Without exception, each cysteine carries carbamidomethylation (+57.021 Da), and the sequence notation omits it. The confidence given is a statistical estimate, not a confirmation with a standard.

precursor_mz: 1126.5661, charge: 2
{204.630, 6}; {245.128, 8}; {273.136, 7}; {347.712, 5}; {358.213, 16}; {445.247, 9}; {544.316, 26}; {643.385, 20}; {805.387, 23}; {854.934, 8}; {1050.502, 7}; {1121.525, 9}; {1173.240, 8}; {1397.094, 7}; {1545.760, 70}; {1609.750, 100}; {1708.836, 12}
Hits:
#1 VSPFLVPLM[Oxidation]MANSNAASISMR [speculative]
#2 VSPFLVPLMM[Oxidation]ANSNAASISMR [speculative]
The fragments leave the site open.
Precursor neutral mass: 2251.118 Da
Annotation (top candidate):
245.13: int PF
358.21: int PFL
445.25: int SPFL
544.32: b5
643.39: b6
805.39: y15++
1050.50: y10
1121.53: y11
1545.76: y15-CH4SO
1609.75: y15
1708.84: y16

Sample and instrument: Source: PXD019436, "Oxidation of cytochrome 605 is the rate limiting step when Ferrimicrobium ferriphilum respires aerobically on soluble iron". The sample material stems from Ferrimicrobium acidiphilum DSM 19497. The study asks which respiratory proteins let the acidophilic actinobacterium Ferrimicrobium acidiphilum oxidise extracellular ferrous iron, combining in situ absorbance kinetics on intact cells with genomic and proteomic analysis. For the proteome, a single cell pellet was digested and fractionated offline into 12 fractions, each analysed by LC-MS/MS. Protease: trypsin. Data were collected with HCD fragmentation on Orbitrap Fusion.